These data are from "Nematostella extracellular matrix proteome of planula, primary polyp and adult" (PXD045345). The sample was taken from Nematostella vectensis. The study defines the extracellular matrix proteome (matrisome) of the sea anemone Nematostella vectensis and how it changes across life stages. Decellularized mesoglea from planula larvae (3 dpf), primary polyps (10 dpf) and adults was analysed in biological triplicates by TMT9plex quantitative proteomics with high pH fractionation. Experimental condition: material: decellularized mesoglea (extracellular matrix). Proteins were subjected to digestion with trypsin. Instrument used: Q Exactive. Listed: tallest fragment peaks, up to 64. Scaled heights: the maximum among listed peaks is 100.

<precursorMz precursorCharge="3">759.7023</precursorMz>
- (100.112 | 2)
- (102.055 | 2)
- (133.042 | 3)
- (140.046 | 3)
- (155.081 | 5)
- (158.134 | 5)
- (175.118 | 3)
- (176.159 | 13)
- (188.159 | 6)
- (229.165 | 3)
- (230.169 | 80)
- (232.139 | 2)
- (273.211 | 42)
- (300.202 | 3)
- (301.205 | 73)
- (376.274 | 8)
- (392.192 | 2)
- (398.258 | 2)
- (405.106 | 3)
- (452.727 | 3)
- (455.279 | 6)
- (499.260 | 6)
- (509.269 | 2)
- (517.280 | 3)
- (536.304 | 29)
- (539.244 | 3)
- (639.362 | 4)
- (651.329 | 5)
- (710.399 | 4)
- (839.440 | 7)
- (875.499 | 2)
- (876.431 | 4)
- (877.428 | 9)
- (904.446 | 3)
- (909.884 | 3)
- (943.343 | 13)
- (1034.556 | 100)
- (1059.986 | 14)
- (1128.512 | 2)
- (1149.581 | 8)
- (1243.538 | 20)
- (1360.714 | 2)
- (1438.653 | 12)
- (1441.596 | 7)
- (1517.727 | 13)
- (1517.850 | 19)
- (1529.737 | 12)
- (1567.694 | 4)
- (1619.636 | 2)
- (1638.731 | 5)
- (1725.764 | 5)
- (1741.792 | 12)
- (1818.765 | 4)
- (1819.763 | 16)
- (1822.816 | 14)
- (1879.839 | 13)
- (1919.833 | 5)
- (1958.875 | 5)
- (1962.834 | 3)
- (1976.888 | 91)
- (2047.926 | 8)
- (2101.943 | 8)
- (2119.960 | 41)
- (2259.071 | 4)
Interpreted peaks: [(376.274, "y1"), (536.304, "y2"), (651.329, "y3"), (1034.556, "y6"), (1149.581, "y7"), (1438.653, "y9"), (1567.694, "y10"), (1638.731, "y11"), (1725.764, "y12"), (1822.816, "y13"), (1879.839, "y14"), (1976.888, "y15"), (301.205, "b1"), (398.258, "b2"), (455.279, "b3"), (639.362, "b5"), (710.399, "b6"), (839.440, "b7"), (1128.512, "b9"), (1243.538, "b10"), (1741.792, "b14"), (904.446, "y5-NH3"), (452.727, "y5-NH3(2+)"), (509.269, "y6-NH3(2+)"), (1958.875, "y15-H2O"), (273.211, "a1"), (155.081, "PG internal"), (405.106, "C[Carbamidomethyl]ED internal"), (499.260, "DLRN internal"), (539.244, "PGPSAE internal"), (102.055, "E immonium"), (133.042, "C(cam) immonium"), (230.169, "cleaved tag")]
Candidate: [TMT6plex]-APGPSAEC[Carbamidomethyl]EDLRNDC[Carbamidomethyl]K[TMT6plex]
How sure: high, 99%
Not ruled out: none
Modified residues: a TMT 6/10/11-plex tag on the N-terminus, carbamidomethylation on C8, carbamidomethylation on C15 and a TMT 6/10/11-plex tag on K16
Calculated monoisotopic mass: 2276.0931 Da
Mass error: -3.5 ppm
Bond coverage: 12 of 15
Source protein: ShKT domain-containing protein (NEMVEDRAFT_v1g241092, A7RW24)
Organism: Nematostella vectensis
Observed mass: 2276.085 Da